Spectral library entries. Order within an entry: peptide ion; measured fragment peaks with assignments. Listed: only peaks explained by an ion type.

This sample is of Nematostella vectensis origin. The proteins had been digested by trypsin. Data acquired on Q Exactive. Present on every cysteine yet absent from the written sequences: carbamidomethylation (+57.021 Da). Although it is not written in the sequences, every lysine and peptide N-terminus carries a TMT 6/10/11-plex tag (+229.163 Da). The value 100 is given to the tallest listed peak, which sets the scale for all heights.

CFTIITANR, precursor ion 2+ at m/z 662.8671
112.087 -- 10 [immonium R-NH3]
120.080 -- 14 [immonium F]
133.043 -- 5 [immonium C(cam)]
158.092 -- 9 [y1-NH3]
175.118 -- 35 [y1]
230.169 -- 100 [cleaved tag]
272.134 -- 9 [y2-NH3]
289.160 -- 4 [y2]
343.171 -- 3 [y3-NH3]
362.205 -- 11 [a1]
390.199 -- 15 [b1]
444.216 -- 3 [y4-NH3]
537.267 -- 7 [b2]
574.326 -- 4 [y5]
610.316 -- 3 [a3]
620.301 -- 4 [b3-H2O]
638.315 -- 17 [b3]
687.413 -- 3 [y6]
733.381 -- 4 [b4-H2O]
751.398 -- 25 [b4]
788.457 -- 6 [y7]
864.482 -- 15 [b5]
935.529 -- 13 [y8]
947.510 -- 3 [b6-H2O]
Confidence: 0.99

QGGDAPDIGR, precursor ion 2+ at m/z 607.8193
112.087 -- 6 [immonium R-NH3]
158.092 -- 9 [y1-NH3]
171.112 -- 1 [internal-IG]
175.118 -- 29 [y1]
213.086 -- 10 [internal-PD]
215.113 -- 10 [y2-NH3]
230.169 -- 24 [cleaved tag]
232.140 -- 6 [y2]
284.123 -- 2 [internal-DAP]
301.113 -- 1 [internal-GGDA]
326.170 -- 2 [internal-PDI]
328.197 -- 5 [y3-NH3]
330.232 -- 10 [a1]
345.223 -- 100 [y3]
358.227 -- 16 [b1]
415.249 -- 4 [b2]
443.223 -- 3 [y4-NH3]
460.250 -- 3 [y4]
472.270 -- 3 [b3]
540.276 -- 3 [y5-NH3]
557.302 -- 6 [y5]
570.271 -- 1 [b4-NH3]
587.296 -- 57 [b4]
610.328 -- 1 [y6-H2O]
628.339 -- 47 [y6]
630.339 -- 2 [a5]
658.333 -- 22 [b5]
743.368 -- 1 [y7]
755.386 -- 1 [b6]
800.385 -- 2 [y8]
852.399 -- 1 [b7-H2O]
857.407 -- 12 [y9]
870.411 -- 58 [b7]
983.497 -- 3 [b8]
Confidence: 0.99

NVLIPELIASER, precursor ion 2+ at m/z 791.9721
102.055 -- 10 [immonium E]
112.087 -- 9 [immonium R-NH3]
158.092 -- 12 [y1-NH3]
175.118 -- 86 [y1]
227.102 -- 22 [internal-PE]
230.169 -- 100 [cleaved tag]
286.151 -- 6 [y2-H2O]
316.218 -- 8 [a1]
340.185 -- 16 [internal-IPE]
344.212 -- 63 [b1]
415.285 -- 28 [a2]
443.280 -- 51 [b2]
453.271 -- 7 [internal-LIPE]
462.230 -- 6 [y4]
524.308 -- 5 [internal-PELIA]
528.371 -- 7 [a3]
556.364 -- 88 [b3]
641.457 -- 5 [a4]
669.447 -- 80 [b4]
688.395 -- 19 [y6]
783.460 -- 10 [precursor-NH3 2+]
895.540 -- 23 [b6]
914.491 -- 80 [y8]
1008.627 -- 14 [b7]
1027.574 -- 26 [y9]
1140.658 -- 34 [y10]
1239.726 -- 19 [y11]
Confidence: 0.99